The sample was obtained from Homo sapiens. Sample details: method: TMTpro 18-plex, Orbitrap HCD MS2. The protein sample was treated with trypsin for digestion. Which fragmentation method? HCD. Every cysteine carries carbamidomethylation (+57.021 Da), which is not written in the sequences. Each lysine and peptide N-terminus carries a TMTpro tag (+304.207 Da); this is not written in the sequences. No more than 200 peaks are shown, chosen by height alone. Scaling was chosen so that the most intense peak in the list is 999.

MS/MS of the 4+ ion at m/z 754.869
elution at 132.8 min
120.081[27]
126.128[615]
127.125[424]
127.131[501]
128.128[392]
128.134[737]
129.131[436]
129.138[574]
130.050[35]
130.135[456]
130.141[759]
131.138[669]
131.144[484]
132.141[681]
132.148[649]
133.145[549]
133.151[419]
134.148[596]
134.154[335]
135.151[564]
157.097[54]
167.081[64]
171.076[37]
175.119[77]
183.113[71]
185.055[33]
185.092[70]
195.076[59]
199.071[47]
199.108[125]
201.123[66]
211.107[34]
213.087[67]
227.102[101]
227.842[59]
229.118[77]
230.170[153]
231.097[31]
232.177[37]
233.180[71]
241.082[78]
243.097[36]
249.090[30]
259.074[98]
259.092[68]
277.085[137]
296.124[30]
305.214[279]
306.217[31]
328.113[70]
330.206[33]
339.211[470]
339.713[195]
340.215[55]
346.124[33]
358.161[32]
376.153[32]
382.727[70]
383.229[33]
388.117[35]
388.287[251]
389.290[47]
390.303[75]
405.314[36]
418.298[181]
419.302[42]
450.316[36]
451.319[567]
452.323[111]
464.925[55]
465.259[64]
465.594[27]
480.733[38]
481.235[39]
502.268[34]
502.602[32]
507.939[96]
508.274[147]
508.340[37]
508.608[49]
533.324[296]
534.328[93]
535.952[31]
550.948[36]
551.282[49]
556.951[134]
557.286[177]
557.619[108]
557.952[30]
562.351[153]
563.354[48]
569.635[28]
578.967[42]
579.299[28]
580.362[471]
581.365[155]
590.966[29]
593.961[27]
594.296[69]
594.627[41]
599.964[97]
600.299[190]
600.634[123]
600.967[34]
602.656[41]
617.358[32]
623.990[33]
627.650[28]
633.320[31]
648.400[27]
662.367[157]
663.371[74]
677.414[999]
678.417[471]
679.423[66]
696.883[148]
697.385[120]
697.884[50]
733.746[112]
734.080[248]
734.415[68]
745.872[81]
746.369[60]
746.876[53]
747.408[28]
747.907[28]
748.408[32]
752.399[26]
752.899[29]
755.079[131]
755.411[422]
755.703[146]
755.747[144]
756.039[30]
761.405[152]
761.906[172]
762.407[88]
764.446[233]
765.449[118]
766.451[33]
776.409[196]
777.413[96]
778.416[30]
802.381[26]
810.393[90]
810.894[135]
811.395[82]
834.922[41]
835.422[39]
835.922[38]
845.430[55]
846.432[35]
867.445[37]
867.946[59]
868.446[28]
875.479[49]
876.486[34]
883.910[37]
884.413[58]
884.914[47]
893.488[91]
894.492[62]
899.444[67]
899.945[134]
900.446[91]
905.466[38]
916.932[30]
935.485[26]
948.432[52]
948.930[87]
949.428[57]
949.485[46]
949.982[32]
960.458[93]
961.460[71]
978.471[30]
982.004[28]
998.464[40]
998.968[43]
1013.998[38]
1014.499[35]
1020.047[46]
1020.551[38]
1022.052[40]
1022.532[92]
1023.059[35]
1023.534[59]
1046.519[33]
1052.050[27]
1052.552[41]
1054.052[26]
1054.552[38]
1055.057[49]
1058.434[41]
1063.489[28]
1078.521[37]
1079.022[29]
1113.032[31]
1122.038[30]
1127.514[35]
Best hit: IDENS[Phospho]DKEM[Oxidation]EVEESPEK - 0.99
Elemental formula: C105[13C]21H206N23[15N]6O50PS | Calculated mass: 3015.4453 Da | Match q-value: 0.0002 | From protein: Formin-binding protein 4 (FNBP4, Q8N3X1) | Location: 495-511 | Precursor neutral mass: 3015.447 Da | Order not shown by the fragments: S5-D6
Annotated peaks: y1 = 451.319, y2 = 580.362, y3 = 677.414, y3 2+ = 339.211, y4 = 764.446, y4 2+ = 382.727, y5 = 893.488, y6 = 1022.532, b1 = 418.298, b2 = 533.324, b3 = 662.367, b4 = 776.409, b6 = 1058.434, b7 2+ = 745.872, b8 2+ = 810.393, b9 2+ = 883.910, b10 2+ = 948.432, y2-H2O = 562.351, y3-H2O 2+ = 330.206, y5-H2O = 875.479, b5-H3PO4 = 845.430, b6-H3PO4 = 960.458, b7-H3PO4 2+ = 696.883, b8-H3PO4 2+ = 761.405, b9-H3PO4 2+ = 834.922, b10-H3PO4 2+ = 899.444, a1 = 390.303, int SP-CO = 157.097, int SP-H2O = 167.081, int SP = 185.092, int PE-CO = 199.108, int EV-CO = 201.123, int EV-H2O = 211.107, int PE = 227.102, int EV = 229.118, int EE-CO = 231.097, int EE-H2O = 241.082, int EM[Oxidation]-CO = 249.090, int EM[Oxidation]-H2O = 259.074, int EE = 259.092, int EM[Oxidation] = 277.085, int EES-H2O = 328.113, int EES = 346.124, int EVE = 358.161, int M[Oxidation]EV = 376.153, tag ion = 305.214, reporter = 126.128, reporter = 127.125, reporter = 127.131, reporter = 128.128, reporter = 128.134, reporter = 129.131, reporter = 129.138, reporter = 130.135, reporter = 130.141, reporter = 131.138, reporter = 131.144, reporter = 132.141, reporter = 132.148, reporter = 133.145, reporter = 133.151, reporter = 134.148, reporter = 134.154, reporter = 135.151, tag ion M+1 = 306.217, y3 2+ M+1 = 339.713, y3 2+ M+2 = 340.215, y4 2+ M+1 = 383.229, b1 M+1 = 419.302, y1 M+1 = 452.323, b2 M+1 = 534.328, y2-H2O M+1 = 563.354, y2 M+1 = 581.365, b3 M+1 = 663.371, y3 M+1 = 678.417, y3 M+2 = 679.423, b7-H3PO4 2+ M+1 = 697.385, b7-H3PO4 2+ M+2 = 697.884, b7 2+ M+1 = 746.369, b7 2+ M+2 = 746.876, b8-H3PO4 2+ M+1 = 761.906, b8-H3PO4 2+ M+2 = 762.407, y4 M+1 = 765.449, y4 M+2 = 766.451, b4 M+1 = 777.413, b4 M+2 = 778.416, b8 2+ M+1 = 810.894, b8 2+ M+2 = 811.395, b9-H3PO4 2+ M+1 = 835.422, b9-H3PO4 2+ M+2 = 835.922, b5-H3PO4 M+1 = 846.432, y5-H2O M+1 = 876.486, b9 2+ M+1 = 884.413, b9 2+ M+2 = 884.914, y5 M+1 = 894.492, b10-H3PO4 2+ M+1 = 899.945, b10-H3PO4 2+ M+2 = 900.446, b10 2+ M+1 = 948.930, b10 2+ M+2 = 949.428, b6-H3PO4 M+1 = 961.460, y6 M+1 = 1023.534